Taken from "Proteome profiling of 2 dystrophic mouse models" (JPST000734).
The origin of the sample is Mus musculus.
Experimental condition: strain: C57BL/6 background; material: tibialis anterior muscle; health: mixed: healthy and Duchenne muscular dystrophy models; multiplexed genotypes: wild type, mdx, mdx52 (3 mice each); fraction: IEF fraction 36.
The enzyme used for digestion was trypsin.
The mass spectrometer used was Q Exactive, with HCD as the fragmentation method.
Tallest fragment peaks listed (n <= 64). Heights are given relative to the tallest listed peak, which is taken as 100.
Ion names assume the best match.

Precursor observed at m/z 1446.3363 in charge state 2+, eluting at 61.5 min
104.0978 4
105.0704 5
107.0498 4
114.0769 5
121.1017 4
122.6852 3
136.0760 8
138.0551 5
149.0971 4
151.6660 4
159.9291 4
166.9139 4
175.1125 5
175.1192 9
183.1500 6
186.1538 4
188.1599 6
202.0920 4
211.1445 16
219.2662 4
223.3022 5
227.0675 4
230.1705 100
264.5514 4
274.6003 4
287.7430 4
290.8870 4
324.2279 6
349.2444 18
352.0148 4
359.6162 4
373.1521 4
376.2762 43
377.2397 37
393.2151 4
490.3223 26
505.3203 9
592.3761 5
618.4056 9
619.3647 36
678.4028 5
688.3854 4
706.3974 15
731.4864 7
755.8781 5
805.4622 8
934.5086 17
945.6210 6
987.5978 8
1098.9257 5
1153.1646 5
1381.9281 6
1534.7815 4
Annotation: 136.0760 is immonium Y; 183.1500 is int(PL-CO); 211.1445 is int(PL); 230.1705 is cleaved tag; 324.2279 is int(PLL); 349.2444 is a1; 376.2762 is y1; 377.2397 is b1; 490.3223 is b2; 505.3203 is y2; 618.4056 is y3; 619.3647 is b3; 678.4028 is a4; 688.3854 is b4-H2O; 706.3974 is b4; 731.4864 is y4; 805.4622 is b5; 934.5086 is b6; 945.6210 is y6; 1381.9281 is y10
Putative peptide: [+229.1629]-FLESVEGNQNYPLLLLTLLEK[+229.1629]
Probability: 0.99
Share of listed intensity explained: 72%
Cleavages seen: 12 of 20
Protein: Exportin-2 (Cse1l, Q9ERK4)
Location: 32-52
Observed mass: 2890.658 Da
Order taken from the database: G7-Y11, P12-L15, L16-T17